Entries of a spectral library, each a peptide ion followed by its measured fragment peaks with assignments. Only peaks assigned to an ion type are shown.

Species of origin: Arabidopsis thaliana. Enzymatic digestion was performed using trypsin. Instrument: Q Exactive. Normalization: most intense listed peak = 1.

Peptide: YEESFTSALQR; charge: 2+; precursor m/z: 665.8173
175.119 [0.09] "y1"
207.113 [0.01] "int(SF-CO)"
231.098 [0.02] "int(EE-CO)"
235.107 [0.03] "int(SF)"
241.082 [0.02] "int(EE-H2O)"
259.092 [0.05] "int(EE)"
265.118 [0.59] "a2"
286.150 [0.03] "y2-NH3"
293.112 [0.45] "b2"
303.177 [0.06] "y2"
399.235 [0.02] "y3-NH3"
416.260 [0.09] "y3"
422.155 [0.11] "b3"
487.297 [0.13] "y4"
491.176 [0.04] "b4-H2O"
556.318 [0.01] "y5-H2O"
574.330 [0.35] "y5"
657.307 [0.04] "prec-NH3 2+"
675.377 [0.66] "y6"
804.438 [0.02] "y7-H2O"
822.447 [0.39] "y7"
891.460 [0.03] "y8-H2O"
909.476 [0.71] "y8"
1020.512 [0.14] "y9-H2O"
1038.518 [1.00] "y9"
1149.545 [0.04] "y10-H2O"
1167.558 [0.17] "y10"
Confidence: 99%

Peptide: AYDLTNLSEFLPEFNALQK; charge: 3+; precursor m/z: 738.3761
147.113 [0.04] "y1"
199.108 [0.05] "int(PE-CO)"
201.124 [0.05] "int(LS)"
207.113 [0.11] "a2"
215.140 [0.05] "int(LT)"
216.099 [0.07] "int(TN)"
227.103 [0.06] "int(PE)"
233.165 [0.09] "int(FL-CO)"
258.144 [0.03] "y2-NH3"
261.160 [0.05] "int(FL)"
275.171 [0.04] "y2"
350.136 [0.08] "b3"
364.151 [0.03] "int(SEF)"
459.296 [0.03] "y4"
473.753 [0.45] "y8 2+"
559.249 [0.06] "int(PEFNA)"
720.401 [0.22] "y6"
774.367 [0.04] "b7-NH3"
791.395 [0.11] "b7"
849.438 [0.09] "y7"
929.483 [0.06] "y8-NH3"
946.500 [1.00] "y8"
1154.536 [0.08] "b10"
1206.662 [0.07] "y10"
Confidence: 99%

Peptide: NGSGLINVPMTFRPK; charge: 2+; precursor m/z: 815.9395
172.072 [0.03] "b2"
228.135 [0.02] "int(IN)"
244.167 [0.03] "y2"
298.114 [0.04] "b4-H2O"
299.097 [0.02] "b4-NH3"
316.124 [0.04] "b4"
400.266 [0.03] "y3"
401.213 [0.07] "a5"
411.198 [0.03] "b5-H2O"
412.182 [0.12] "b5-NH3"
429.209 [0.09] "b5"
438.740 [0.02] "y7 2+"
514.299 [0.03] "a6"
524.283 [0.02] "b6-H2O"
525.266 [0.05] "b6-NH3"
542.294 [0.04] "b6"
547.331 [0.02] "y4"
633.315 [0.03] "int(PMTFR)"
639.310 [0.05] "b7-NH3"
648.384 [0.04] "y5"
656.339 [0.03] "b7"
686.893 [0.02] "y12 2+"
730.405 [0.03] "y13 2+"
738.378 [0.06] "b8-NH3"
755.403 [0.10] "b8"
779.417 [0.02] "y6"
807.423 [0.11] "prec-NH3 2+"
859.442 [0.02] "y7-NH3"
876.475 [1.00] "y7"
975.546 [0.13] "y8"
1089.586 [0.45] "y9"
1202.670 [0.30] "y10"
1372.772 [0.05] "y12"
Confidence: 99%

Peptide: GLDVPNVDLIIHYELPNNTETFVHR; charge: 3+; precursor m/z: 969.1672
143.118 [0.07] "a2"
171.113 [0.05] "b2"
175.119 [0.02] "y1"
212.103 [0.03] "int(PN)"
286.139 [0.28] "b3"
311.172 [0.03] "int(VPN)"
312.180 [0.01] "y2"
357.213 [0.07] "a4"
385.208 [0.03] "b4"
426.198 [0.03] "int(DVPN)"
539.283 [0.03] "int(PNVDL)"
599.287 [0.02] "y10-NH3 2+"
607.800 [0.08] "y10 2+"
652.366 [0.04] "int(PNVDLI)"
659.363 [0.03] "y5"
664.341 [0.01] "y11 2+"
788.407 [0.02] "y6"
878.922 [0.04] "y14 2+"
889.455 [0.02] "y7"
935.467 [0.03] "y15 2+"
1003.496 [0.02] "y8"
1048.549 [0.04] "y17 2+"
1106.064 [0.07] "y18 2+"
1117.540 [0.02] "y9"
1155.593 [0.04] "y19 2+"
1197.570 [0.02] "y10-NH3"
1212.619 [0.06] "y20 2+"
1214.590 [0.16] "y10"
1252.135 [0.08] "y21-H2O 2+"
1261.144 [1.00] "y21 2+"
1327.676 [0.04] "y11"
1368.190 [0.05] "y23 2+"
1456.720 [0.04] "y12"
1619.779 [0.06] "y13"
1756.837 [0.08] "y14"
1869.926 [0.04] "y15"
Confidence: 99%

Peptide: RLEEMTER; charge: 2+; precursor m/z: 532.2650
157.108 [0.04] "y1-H2O"
158.092 [0.07] "y1-NH3"
175.119 [0.38] "y1"
287.134 [0.03] "y2-NH3"
304.162 [0.10] "y2"
523.751 [1.00] "prec-NH3 2+"
528.280 [0.12] "b4"
536.249 [0.08] "y4"
659.316 [0.05] "b5"
665.298 [0.04] "y5"
760.363 [0.11] "b6"
794.340 [0.07] "y6"
861.414 [0.11] "a7"
889.411 [0.24] "b7"
907.417 [0.24] "y7"
Confidence: 99%